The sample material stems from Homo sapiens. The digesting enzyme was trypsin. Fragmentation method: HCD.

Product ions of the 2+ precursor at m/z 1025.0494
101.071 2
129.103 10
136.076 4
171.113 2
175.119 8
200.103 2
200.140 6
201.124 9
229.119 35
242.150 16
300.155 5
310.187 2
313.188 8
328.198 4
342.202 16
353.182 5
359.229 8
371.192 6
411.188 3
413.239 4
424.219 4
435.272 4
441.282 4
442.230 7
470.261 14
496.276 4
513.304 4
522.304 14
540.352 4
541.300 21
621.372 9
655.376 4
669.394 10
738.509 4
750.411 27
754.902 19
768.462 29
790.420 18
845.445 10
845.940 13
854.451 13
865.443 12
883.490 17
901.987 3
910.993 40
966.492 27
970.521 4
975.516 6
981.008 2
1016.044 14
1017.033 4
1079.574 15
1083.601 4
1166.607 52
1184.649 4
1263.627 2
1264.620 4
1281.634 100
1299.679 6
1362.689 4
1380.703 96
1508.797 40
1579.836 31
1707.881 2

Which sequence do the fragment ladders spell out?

Converting the precursor at m/z 1025.0494 (2+) to neutral mass gives 2048.084 Da.

Series: y; read from: C-terminus; start: water plus a proton (19.018):
y1 175.119: +156.101 = R
y3 435.272: +260.153 = a mass that would fit F + L/I
y4 522.304: +87.032 = S
y5 621.372: +99.068 = V
y6 750.411: +129.039 = E
y7 865.443: +115.032 = D
y8 966.492: +101.049 = T
y9 1079.574: +113.082 = L/I
y10 1166.607: +87.033 = S
y11 1281.634: +115.027 = D
y12 1380.703: +99.069 = V
y13 1508.797: +128.094 = K
y14 1579.836: +71.039 = A
y15 1707.881: +128.045 = Q
How far from the last y ion to MH+? 341.21 = a stretch that the mass alone does not identify

b series, read from the N-terminus, starting from a proton (1.007):
b2 229.119: +228.112 = a mass that would fit D + L/I, or E + V, or M + P
b3 342.202: +113.083 = L/I
b4 470.261: +128.059 = Q
b5 541.300: +71.039 = A
b6 669.394: +128.094 = K
b7 768.462: +99.068 = V
b8 883.490: +115.028 = D
b9 970.521: +87.031 = S
b10 1083.601: +113.080 = L/I
b11 1184.649: +101.048 = T
b12 1299.679: +115.030 = D

The steps fix [228.112]LQAKVDSLTDEVS[260.153]R, where a mass stands for residues that they leave open. Mass does not tell L from I, so L stands for either.

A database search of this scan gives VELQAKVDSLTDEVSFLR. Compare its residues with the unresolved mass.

- VE: calculated 228.111, observed 228.112
- FL: calculated 260.152, observed 260.153
The peptide's calculated mass is 2048.079 Da.

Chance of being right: 0.99
Assignments: y11+ at 1281.634; y12+ at 1380.703; y10+ at 1166.607; y13+ at 1508.797; y16++ at 910.993; b2+ at 229.119; y14+ at 1579.836; b7+ at 768.462; y6+ at 750.411; y8+ at 966.492; b5+ at 541.300; y13++ at 754.902; y14++ at 790.420; b8+ at 883.490; b3+ at 342.202; int LQ at 242.150; y9+ at 1079.574; b4+ at 470.261; prec-H2O++ at 1016.044; y4+ at 522.304; y15-NH3++ at 845.940; y15++ at 854.451; y7+ at 865.443; b6+ at 669.394; y15-H2O++ at 845.445; y5+ at 621.372; a2+ at 201.124; int LQA at 313.188; y1+ at 175.119; int ELQA at 442.230; int ELQ at 371.192; int AK at 200.140; b12+ at 1299.679; y17++ at 975.516; int ELQ-H2O at 353.182; a5+ at 513.304; b10+ at 1083.601; int LQAK at 441.282; int QAK at 328.198; y3+ at 435.272; b11+ at 1184.649; b9+ at 970.521; y12-H2O+ at 1362.689; y16-H2O++ at 901.987; y15+ at 1707.881; y11-H2O+ at 1263.627; Q immonium at 101.071; int QA at 200.103